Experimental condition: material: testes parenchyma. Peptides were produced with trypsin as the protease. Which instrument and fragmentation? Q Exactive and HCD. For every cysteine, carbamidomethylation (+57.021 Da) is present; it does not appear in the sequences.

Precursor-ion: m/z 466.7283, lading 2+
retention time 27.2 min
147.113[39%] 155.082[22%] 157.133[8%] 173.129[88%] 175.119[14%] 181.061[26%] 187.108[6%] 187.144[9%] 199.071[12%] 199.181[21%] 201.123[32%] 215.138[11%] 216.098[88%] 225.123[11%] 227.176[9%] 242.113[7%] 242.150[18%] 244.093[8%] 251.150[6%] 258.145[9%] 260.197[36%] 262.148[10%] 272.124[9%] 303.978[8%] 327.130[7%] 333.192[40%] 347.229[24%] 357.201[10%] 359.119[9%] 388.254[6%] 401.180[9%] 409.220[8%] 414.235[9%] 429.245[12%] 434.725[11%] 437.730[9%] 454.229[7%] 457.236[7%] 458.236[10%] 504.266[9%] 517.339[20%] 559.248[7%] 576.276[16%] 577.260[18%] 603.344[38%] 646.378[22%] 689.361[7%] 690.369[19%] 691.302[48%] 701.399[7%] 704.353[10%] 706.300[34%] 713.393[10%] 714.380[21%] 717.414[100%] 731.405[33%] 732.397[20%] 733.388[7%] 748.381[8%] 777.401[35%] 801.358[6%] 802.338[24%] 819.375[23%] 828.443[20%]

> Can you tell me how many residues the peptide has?
7 residues in total.

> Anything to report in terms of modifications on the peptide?
No, there is none to report.

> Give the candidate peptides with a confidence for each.
LQDQDWK, 0.99

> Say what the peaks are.
147.11: y1 | 333.19: y2 | 576.28: y4 | 691.30: y5 | 242.15: b2 | 559.25: y4-NH3 | 801.36: y6-H2O | 802.34: y6-NH3 | 401.18: y6-H2O 2+ | 225.12: b2-NH3

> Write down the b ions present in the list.
b2.

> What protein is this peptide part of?
Aspartoacylase (ASPA, P46446), residues 247 to 253.

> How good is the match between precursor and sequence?
The calculated m/z is 466.7272, so the error is +2.3 ppm.

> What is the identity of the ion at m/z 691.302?
For m/z 691.302, the assignment is y5: the last 5 residues (DQDWK), charge 1+.